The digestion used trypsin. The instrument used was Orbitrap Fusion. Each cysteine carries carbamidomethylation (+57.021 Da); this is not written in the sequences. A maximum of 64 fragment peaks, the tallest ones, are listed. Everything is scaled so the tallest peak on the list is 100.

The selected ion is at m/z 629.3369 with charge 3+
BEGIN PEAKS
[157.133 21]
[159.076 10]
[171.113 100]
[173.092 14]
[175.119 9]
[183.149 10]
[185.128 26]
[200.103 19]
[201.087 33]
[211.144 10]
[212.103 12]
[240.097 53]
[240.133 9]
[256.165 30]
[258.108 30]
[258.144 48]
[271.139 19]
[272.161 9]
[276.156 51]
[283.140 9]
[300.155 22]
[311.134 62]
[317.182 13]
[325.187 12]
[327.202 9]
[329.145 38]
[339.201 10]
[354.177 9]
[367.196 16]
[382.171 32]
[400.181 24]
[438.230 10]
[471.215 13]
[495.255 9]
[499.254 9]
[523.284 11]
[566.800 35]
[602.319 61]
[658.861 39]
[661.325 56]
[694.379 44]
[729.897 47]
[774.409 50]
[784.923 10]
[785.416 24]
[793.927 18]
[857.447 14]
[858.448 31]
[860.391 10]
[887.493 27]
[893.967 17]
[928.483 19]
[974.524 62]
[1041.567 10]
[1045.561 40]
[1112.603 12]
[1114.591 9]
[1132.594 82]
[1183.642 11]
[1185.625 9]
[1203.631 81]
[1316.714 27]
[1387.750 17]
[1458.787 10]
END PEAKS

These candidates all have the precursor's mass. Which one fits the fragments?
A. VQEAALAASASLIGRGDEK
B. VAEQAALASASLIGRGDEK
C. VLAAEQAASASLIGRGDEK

Option B.

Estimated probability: 0.99
Fragment assignments: internal-AL-28 157.133, internal-AS 159.076, b(2) 171.113, internal-AE-28 173.092, internal-AL 185.128, internal-QA 200.103, internal-AE 201.087, internal-EQ-18 240.097, internal-AAL 256.165, internal-EQ 258.108, y(2)-18 258.144, internal-QAA 271.139, a(3) 272.161, y(2) 276.156, b(3) 300.155, internal-AEQ-18 311.134, internal-AALA 327.202, internal-AEQ 329.145, internal-AEQA 400.181, b(5) 499.254, y(10)^2+ 523.284, y(11)^2+ 566.800, y(12)^2+ 602.319, y(13)^2+ 658.861, y(6) 661.325, y(14)^2+ 694.379, y(15)^2+ 729.897, y(7) 774.409, y(16)-18^2+ 784.923, y(16)-17^2+ 785.416, y(16)^2+ 793.927, y(17)^2+ 858.448, y(8) 887.493, y(18)^2+ 893.967, y(9) 974.524, y(10) 1045.561, y(11)-18 1114.591, y(11) 1132.594, y(12)-18 1185.625, y(12) 1203.631, y(13) 1316.714, y(14) 1387.750, y(15) 1458.787